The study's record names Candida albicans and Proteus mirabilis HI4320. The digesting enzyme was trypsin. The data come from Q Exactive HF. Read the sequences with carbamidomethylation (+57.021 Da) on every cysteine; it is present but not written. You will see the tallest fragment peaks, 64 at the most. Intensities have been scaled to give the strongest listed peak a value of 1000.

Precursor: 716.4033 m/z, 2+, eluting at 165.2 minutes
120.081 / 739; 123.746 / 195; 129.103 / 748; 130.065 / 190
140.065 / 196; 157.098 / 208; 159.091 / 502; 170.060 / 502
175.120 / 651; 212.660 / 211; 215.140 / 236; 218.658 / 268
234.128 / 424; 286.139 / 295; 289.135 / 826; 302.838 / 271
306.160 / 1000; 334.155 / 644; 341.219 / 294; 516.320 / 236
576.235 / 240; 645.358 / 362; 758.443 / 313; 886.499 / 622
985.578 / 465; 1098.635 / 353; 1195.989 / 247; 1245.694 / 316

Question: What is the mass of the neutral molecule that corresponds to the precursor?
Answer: It comes to 1430.792 Da, via (m/z − 1.00728) × 2.

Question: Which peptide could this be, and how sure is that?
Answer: WFLVQIEEIVR
Probability correct: 0.99

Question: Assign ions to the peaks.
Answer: a_2+ = 306.160, F immonium = 120.081, y_1+ = 175.120, b_2+ = 334.155, y_7+ = 886.499, W immonium = 159.091, y_8+ = 985.578, y_5+ = 645.358, y_9+ = 1098.635, y_6+ = 758.443, internal LVQ = 341.219, y_4+ = 516.320

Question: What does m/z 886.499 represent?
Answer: Assignment for m/z 886.499: y_7+, i.e. the last 7 residues (QIEEIVR), charge 1+.

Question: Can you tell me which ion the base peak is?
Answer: It is a_2+ at m/z 306.160: the first 2 residues (WF), charge 1+, minus CO.

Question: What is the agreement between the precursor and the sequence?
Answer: Theory gives m/z 716.4034; the error is then -0.1 ppm.